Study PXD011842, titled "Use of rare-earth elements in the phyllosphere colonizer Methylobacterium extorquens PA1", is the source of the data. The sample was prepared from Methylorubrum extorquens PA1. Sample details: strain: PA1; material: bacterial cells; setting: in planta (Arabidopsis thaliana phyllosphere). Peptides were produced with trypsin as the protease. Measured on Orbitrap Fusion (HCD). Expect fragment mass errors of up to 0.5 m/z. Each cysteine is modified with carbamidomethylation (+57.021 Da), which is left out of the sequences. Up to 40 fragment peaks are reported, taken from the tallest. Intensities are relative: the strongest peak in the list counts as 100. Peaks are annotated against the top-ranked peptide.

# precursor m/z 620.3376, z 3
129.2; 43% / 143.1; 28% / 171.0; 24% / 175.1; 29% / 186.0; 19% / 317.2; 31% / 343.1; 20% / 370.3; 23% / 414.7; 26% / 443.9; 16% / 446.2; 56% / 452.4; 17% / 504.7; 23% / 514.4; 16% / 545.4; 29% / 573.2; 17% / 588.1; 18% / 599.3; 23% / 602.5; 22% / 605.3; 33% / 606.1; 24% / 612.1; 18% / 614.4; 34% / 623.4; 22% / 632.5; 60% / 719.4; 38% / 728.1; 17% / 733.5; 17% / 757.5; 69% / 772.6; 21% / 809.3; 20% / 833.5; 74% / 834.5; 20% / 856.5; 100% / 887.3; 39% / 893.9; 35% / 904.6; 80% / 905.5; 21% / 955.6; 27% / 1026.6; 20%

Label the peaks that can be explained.
856.5	b_9
904.6	y_9
833.5	y_8
757.5	b_8
632.5	y_6
446.2	y_4
129.2	b_2^2+
719.4	y_7
317.2	y_3
175.1	y_1
545.4	y_5
955.6	b_10
599.3	b_6
905.5	y_9 M+1
1026.6	b_11
834.5	y_8 M+1
443.9	y_9-H2O^2+

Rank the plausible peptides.
KQTLGATGVVANSSVEAAR
Match confidence: 99%

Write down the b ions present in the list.
b2, b6, b8, b9, b10 and b11.

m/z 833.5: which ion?
The ion at m/z 833.5 is y_8, corresponding to the last 8 residues (NSSVEAAR), charge 1+.

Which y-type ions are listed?
y1, y3, y4, y5, y6, y7, y8 and y9.